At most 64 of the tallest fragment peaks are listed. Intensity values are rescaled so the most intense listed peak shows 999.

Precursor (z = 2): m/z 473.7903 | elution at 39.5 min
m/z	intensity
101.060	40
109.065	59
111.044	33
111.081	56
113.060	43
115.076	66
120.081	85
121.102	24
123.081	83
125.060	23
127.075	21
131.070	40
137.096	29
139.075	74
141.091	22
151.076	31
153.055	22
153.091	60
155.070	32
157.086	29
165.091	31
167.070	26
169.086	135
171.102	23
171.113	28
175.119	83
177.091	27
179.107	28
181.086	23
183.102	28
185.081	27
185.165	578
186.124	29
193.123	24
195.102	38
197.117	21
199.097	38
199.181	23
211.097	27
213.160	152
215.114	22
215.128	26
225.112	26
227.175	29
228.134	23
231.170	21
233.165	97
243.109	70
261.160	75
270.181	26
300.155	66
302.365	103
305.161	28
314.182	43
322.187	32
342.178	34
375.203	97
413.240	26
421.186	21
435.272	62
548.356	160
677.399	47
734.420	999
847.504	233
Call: VLGELLFR
How sure: favoured
Not ruled out: VLGELIFR (outside chance)
The I/L forms fit the peaks equally well.
Observed mass: 945.566 Da
Explained peaks for the leading candidate:
101.060	40	none
109.065	59	none
111.044	33	none
111.081	56	none
113.060	43	none
115.076	66	none
120.081	85	F immonium
121.102	24	none
123.081	83	none
125.060	23	none
127.075	21	none
131.070	40	none
137.096	29	none
139.075	74	none
141.091	22	none
151.076	31	none
153.055	22	none
153.091	60	none
155.070	32	none
157.086	29	none
165.091	31	none
167.070	26	none
169.086	135	none
171.102	23	none
171.113	28	internal LG
175.119	83	y1
177.091	27	none
179.107	28	none
181.086	23	none
183.102	28	none
185.081	27	none
185.165	578	a2
186.124	29	none
193.123	24	none
195.102	38	none
197.117	21	none
199.097	38	none
199.181	23	internal LL-CO
211.097	27	none
213.160	152	b2
215.114	22	none
215.128	26	none
225.112	26	none
227.175	29	internal LL
228.134	23	none
231.170	21	none
233.165	97	internal LF-CO
243.109	70	none
261.160	75	internal LF
270.181	26	b3
300.155	66	internal LGE
302.365	103	none
305.161	28	y2-NH3
314.182	43	none
322.187	32	y2
342.178	34	none
375.203	97	none
413.240	26	internal LGEL
421.186	21	none
435.272	62	y3
548.356	160	y4
677.399	47	y5
734.420	999	y6
847.504	233	y7

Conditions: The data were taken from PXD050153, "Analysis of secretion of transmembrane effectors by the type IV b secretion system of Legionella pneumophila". Material from Legionella pneumophila was analysed. Peptides were produced with trypsin as the protease. The spectra come from Q Exactive, and fragmentation was by HCD.